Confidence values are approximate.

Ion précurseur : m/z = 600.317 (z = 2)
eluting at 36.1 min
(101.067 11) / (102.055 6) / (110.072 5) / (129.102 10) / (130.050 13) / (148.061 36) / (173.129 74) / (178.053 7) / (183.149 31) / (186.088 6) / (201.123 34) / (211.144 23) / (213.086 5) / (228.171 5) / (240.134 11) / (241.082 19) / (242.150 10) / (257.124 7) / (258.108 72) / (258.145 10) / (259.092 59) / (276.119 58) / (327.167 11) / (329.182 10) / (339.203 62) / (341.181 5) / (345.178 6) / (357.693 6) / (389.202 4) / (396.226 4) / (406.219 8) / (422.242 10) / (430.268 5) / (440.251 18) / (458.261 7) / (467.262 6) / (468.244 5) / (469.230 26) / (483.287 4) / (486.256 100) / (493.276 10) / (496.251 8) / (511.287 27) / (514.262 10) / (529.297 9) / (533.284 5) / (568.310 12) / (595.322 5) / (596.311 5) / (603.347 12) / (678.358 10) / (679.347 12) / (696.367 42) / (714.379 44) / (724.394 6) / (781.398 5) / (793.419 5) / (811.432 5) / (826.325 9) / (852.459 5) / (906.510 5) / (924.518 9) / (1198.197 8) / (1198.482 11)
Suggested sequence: TVGSLAGQPLQE (confident)
Modified residues: none
Theoretical neutral mass: 1198.6194 Da
Intensity explained: 80%
Bond coverage: 9 of 11
Order not shown by the fragments: T1-V2, G7-Q8
Fragment matches: imm. E = 102.055, y1-H2O = 130.050, y1 = 148.061, a2 = 173.129, PL-CO internal = 183.149, GQ internal = 186.088, b2 = 201.123, PL internal = 211.144, b3-H2O = 240.134, LQ internal = 242.150, AGQ internal = 257.124, y2-H2O = 258.108, b3 = 258.145, y2-NH3 = 259.092, y2 = 276.119, b4-H2O = 327.167, GSLA internal = 329.182, QPL internal = 339.203, b4 = 345.178, y3 = 389.202, GQPL internal = 396.226, a5 = 430.268, b5-H2O = 440.251, b5 = 458.261, QPLQ internal = 467.262, y4-H2O = 468.244, y4-NH3 = 469.230, y4 = 486.256, b6-H2O = 511.287, b6 = 529.297, b7-H2O = 568.310, b8-H2O = 696.367, b8 = 714.379, b9-H2O = 793.419, b9 = 811.432, b10-H2O = 906.510, b10 = 924.518

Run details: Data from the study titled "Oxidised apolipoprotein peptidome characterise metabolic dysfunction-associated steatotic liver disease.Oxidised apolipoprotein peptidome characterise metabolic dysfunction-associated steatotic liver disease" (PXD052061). Biological source: Homo sapiens. Recorded for this sample: material: serum. Take into account that no protease digestion was applied to these peptides. Acquisition instrument: Q Exactive.